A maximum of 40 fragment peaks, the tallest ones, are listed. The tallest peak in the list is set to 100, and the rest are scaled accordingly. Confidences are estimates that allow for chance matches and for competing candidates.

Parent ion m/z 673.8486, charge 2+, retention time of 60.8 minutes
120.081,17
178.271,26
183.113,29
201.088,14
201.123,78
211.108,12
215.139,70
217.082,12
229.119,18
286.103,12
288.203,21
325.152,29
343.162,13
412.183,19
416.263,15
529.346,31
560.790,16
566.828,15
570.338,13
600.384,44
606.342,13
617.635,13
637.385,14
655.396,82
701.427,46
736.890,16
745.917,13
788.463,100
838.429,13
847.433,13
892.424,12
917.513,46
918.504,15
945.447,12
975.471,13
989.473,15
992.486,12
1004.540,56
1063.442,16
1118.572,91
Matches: {"EVNSESTALQRL": "99%"}
Modified residues: none; Molecular formula: C55H95N17O22; Monoisotopic mass: 1345.6838 Da; Precursor error: -0.8 ppm; Matched intensity: 57%; Backbone bonds with an ion: 9 of 11; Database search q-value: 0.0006; Source protein: Mediator of RNA polymerase II transcription subunit 13-like (MED13L, Q71F56); Position in protein: 661-672; Order not fixed by the main ion series: E1-V2, R11-L12
Fragment annotation:
m/z 201.123: a2
m/z 211.108: b2-18
m/z 217.082: internal SE
m/z 229.119: b2
m/z 288.203: y2
m/z 325.152: b3-18
m/z 343.162: b3
m/z 412.183: b4-18
m/z 416.263: y3
m/z 529.346: y4
m/z 600.384: y5
m/z 701.427: y6
m/z 788.463: y7
m/z 917.513: y8
m/z 1004.540: y9
m/z 1118.572: y10

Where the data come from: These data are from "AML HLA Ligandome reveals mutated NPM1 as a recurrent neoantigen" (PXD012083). The sample originates from Homo sapiens. The sample: clinical group: acute myeloid leukemia; extract: HLA-bound peptides (immunoprecipitation). Keep in mind that nobody digested this sample with a protease before measuring it. Fragmentation | HCD.